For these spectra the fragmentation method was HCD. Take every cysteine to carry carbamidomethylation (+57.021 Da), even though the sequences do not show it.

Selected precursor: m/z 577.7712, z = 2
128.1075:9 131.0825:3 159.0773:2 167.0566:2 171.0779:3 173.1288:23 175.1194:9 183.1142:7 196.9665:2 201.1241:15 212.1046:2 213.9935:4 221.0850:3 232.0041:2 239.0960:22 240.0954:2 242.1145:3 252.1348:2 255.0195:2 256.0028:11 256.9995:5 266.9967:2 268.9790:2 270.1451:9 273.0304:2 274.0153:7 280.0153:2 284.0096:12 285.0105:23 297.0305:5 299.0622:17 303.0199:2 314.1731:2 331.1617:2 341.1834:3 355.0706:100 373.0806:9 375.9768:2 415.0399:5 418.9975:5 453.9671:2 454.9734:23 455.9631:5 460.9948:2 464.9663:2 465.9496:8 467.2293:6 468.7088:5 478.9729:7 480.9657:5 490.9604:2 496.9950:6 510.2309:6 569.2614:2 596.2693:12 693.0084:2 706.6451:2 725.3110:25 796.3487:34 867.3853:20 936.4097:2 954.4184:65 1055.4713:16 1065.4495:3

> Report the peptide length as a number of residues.
Residues: 10.

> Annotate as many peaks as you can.
y1: 175.12
y3: 467.23
y4: 596.27
y5: 725.31
y6: 796.35
y7: 867.39
y8: 954.42
y9: 1055.47
b2: 201.12
y8-H2O: 936.41
y8-H2O^2: 468.71
b2-H2O: 183.11
b3-H2O: 270.15
b4-H2O: 341.18
a2: 173.13
parent-NH3^2: 569.26
int(SA-CO): 131.08
int(SA): 159.08
int(TSAA): 331.16

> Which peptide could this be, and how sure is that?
{"VTSAAEEYER": "very high"}

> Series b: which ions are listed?
b2.

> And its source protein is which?
GPN-loop GTPase 1 (GPN1, Q9HCN4), residues 258 to 267.